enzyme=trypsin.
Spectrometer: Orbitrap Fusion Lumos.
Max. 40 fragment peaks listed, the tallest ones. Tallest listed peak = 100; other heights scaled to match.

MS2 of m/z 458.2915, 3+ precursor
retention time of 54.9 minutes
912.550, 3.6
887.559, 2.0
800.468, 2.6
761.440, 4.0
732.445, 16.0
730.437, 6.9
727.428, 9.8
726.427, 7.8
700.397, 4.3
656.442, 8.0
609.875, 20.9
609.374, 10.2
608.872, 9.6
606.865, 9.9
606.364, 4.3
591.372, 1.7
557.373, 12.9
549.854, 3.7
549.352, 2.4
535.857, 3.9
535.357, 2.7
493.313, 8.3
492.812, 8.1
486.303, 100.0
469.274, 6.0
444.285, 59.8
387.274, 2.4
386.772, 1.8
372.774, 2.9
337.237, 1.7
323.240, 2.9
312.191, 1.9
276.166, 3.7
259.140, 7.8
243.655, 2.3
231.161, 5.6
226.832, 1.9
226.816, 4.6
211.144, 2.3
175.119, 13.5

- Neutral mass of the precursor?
  The value is 1371.853 Da, the product of (m/z − 1.00728) and 3.

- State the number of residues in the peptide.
  9 residues in total.

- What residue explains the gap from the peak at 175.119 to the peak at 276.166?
  Between the peaks lies a gap of 101.047, matching threonine (T), for which the residue mass is 101.048.

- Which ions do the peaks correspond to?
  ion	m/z
y1 +R	175.119
y2 +T	276.166
y4 +PI	486.303
y4++	243.655
y6 +VD	700.397
y8 +LV	912.550
b1++ +(+304.21)-R	231.161
b3++ +LV	337.237
b4++ +V	386.772
b5 +D	887.559
b5++	444.285
b6++ +P	492.812
b7++ +I	549.352
y2-NH3	259.140
y4-NH3	469.274
b2-NH3	557.373
b3-NH3	656.442
int PI	211.144
int PIT	312.191
b6++ M+1	493.313

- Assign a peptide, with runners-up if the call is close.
  (+304.21)-RLVVDPITR
Confidence: 99%

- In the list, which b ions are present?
  b1, b3, b4, b5, b6 and b7.

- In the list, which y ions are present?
  y1, y2, y4, y6 and y8.

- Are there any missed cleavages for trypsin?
  Yes; the enzyme missed 1, after R1.